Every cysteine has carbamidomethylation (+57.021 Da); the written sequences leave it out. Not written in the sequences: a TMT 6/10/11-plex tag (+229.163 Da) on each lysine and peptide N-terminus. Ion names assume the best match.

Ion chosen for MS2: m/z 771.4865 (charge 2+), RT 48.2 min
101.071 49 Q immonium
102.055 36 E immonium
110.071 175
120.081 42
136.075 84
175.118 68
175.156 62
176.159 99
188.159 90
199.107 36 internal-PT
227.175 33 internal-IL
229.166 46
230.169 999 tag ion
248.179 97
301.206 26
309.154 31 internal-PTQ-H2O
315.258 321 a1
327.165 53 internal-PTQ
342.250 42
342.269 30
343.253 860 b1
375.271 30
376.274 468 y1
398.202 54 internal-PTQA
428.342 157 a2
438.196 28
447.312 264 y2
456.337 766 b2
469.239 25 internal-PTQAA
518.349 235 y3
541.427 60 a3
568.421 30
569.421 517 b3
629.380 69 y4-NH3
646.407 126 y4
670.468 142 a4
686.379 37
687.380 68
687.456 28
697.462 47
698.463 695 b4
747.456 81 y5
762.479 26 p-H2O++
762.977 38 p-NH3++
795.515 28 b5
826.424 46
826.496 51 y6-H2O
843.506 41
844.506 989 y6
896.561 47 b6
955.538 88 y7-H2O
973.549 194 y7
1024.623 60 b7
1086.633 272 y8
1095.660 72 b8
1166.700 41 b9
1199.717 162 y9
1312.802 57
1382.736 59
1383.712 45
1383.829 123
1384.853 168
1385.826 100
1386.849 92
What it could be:
1) LILEPTQAAK	0.99
Modifications: only the fixed ones | Chemical formula: C65[13C]8H126N14[15N]2O19 | Calculated monoisotopic mass: 1540.9594 Da | Bonds covered: 9 of 9 | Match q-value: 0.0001 | Protein match: Midasin (MDN1, Q9NU22) | Species: Homo sapiens | Observed mass: 1540.958 Da | Residues whose order the peaks leave open: none

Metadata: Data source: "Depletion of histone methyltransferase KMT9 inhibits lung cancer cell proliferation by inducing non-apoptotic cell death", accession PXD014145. The analysed material came from Homo sapiens. Sample conditions: strain: A549; material: cells; time: 3 days after transfection; medium: DMEM with 10% fetal calf serum; mixed conditions: siControl and siKMT9alpha knock-down, 4 replicates each. Digestion of the proteins employed trypsin. Precursors were fragmented using HCD; instrument: Q Exactive.